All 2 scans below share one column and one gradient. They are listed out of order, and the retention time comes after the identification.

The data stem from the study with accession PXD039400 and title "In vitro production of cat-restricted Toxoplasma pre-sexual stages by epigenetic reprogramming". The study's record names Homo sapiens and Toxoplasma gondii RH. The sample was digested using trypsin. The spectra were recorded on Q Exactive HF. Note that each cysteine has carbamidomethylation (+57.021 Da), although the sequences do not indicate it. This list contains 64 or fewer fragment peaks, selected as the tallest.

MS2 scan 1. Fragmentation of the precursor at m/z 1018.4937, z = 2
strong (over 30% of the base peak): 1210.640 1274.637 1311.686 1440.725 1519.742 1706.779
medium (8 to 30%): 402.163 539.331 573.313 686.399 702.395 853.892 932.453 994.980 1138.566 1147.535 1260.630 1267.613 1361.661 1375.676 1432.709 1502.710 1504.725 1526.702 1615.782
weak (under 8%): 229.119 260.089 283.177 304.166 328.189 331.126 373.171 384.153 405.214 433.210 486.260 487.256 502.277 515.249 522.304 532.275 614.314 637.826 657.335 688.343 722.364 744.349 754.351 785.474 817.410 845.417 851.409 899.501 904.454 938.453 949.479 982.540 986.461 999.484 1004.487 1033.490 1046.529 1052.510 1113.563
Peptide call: GFVEVETPMM(+15.99)NVIAGGAAAR
Estimated confidence: 85%
Peak labels:
502.277  y6
573.313  y7
686.399  y8
785.474  y9
899.501  y10
1046.529  y11
1274.637  y13
637.826  y13^2+
1375.676  y14
688.343  y14^2+
1504.725  y15
304.166  b3
433.210  b4
532.275  b5
982.540  y11-CH4SO
1210.640  y13-CH4SO
1311.686  y14-CH4SO
1440.725  y15-CH4SO
744.349  b7-H2O
405.214  a4
Recorded at 171.4 min

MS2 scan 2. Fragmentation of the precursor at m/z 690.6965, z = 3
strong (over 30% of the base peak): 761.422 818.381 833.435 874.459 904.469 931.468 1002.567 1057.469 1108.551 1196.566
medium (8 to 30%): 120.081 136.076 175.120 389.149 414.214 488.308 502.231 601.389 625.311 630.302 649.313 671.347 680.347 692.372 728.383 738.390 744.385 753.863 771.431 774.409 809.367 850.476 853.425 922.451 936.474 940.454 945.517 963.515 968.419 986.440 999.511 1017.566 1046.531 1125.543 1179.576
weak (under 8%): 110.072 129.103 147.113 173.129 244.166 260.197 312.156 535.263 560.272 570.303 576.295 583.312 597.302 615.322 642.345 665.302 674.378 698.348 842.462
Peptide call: IYHPNIN(+0.98)SQGAICLDILK
Estimated confidence: 99%
Peak labels:
147.113  y1
260.197  y2
488.308  y4
601.389  y5
761.422  y6
1002.567  y9
414.214  b3
625.311  b5
738.390  b6
853.425  b7
940.454  b8
1125.543  b10
1196.566  b11
129.103  y1-H2O
922.451  b8-H2O
389.149  CLD internal
502.231  ICLD internal
110.072  immonium H
136.076  immonium Y
Recorded at 181.7 min